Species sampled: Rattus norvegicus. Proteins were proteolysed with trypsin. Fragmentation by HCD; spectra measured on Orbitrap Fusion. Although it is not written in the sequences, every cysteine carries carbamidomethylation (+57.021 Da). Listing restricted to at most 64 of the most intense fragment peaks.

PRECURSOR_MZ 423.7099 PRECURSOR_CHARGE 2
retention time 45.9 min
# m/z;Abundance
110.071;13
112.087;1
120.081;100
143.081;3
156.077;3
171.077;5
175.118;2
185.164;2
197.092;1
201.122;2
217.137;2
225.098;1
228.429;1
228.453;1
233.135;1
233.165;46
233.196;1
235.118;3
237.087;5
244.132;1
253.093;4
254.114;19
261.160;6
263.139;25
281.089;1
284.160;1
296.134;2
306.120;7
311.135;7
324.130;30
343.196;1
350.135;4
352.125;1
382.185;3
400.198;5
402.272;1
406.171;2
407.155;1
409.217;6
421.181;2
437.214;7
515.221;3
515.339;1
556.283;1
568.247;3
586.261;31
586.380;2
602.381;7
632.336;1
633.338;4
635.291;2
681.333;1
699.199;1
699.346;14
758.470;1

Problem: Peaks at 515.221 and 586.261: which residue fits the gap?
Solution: They sit 71.040 apart, and that matches alanine (A) (residue mass 71.037).

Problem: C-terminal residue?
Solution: Residue: phenylalanine (F).

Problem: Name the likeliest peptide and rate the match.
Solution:
#1 FLADHPF | 99%

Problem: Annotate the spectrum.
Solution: y_2 +PF 263.139, y_3 +H 400.198, y_4 +D 515.221, y_5 +A 586.261, y_6 +L 699.346, b_2 +FL 261.160, b_6 681.333, y_3-H2O 382.185, y_5-H2O 568.247, a_2 233.165, int(DH-CO) 225.098, int(HP) 235.118, int(DH) 253.093, int(ADH) 324.130, int(ADHP) 421.181, int(LADH) 437.214, imm H 110.071, imm F 120.081

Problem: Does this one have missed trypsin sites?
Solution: No site was missed.